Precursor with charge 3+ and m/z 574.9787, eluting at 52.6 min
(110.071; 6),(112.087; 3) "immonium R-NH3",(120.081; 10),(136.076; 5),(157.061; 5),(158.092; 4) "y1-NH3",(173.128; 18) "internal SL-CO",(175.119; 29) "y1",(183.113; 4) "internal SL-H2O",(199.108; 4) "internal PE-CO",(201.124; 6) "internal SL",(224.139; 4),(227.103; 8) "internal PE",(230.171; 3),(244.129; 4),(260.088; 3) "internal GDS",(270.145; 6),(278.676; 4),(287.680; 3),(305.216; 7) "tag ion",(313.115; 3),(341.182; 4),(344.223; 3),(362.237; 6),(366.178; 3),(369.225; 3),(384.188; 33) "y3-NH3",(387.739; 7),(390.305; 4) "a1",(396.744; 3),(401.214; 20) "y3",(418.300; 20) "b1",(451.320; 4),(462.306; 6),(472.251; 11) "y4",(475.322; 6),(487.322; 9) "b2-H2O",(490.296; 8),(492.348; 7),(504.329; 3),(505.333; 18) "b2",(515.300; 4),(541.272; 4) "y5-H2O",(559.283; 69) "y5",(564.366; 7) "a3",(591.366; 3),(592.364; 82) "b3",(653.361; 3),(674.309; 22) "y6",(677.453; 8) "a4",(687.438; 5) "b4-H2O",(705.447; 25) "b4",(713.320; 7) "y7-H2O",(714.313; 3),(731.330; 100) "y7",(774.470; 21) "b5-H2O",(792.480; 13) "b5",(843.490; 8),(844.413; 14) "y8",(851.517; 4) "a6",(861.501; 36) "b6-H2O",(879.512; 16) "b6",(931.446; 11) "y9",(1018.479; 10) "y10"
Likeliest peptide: (+304.21)-LSSLSSLGDSAPER
Confidence: 0.99
Could also be: none close
PTMs: a TMTpro tag on the N-terminus | Formula: C66[13C]7H124N18[15N]2O27 | Error: +1.3 ppm | Explained intensity: 83% | Cleavages seen: 12 of 13 | Protein: Rho guanine nucleotide exchange factor 11 (ARHGEF11, O15085) | Residues: 12-25 | Species: Homo sapiens | Observed mass: 1721.914 Da

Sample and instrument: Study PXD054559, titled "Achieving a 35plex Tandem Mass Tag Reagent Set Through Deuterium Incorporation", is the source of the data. The analysed material came from Homo sapiens. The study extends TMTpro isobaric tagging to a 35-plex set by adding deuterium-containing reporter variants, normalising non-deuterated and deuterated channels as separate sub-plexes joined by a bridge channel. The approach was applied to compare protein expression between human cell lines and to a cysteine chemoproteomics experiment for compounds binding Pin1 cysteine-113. The protease used was trypsin. Fragmentation mode: HCD.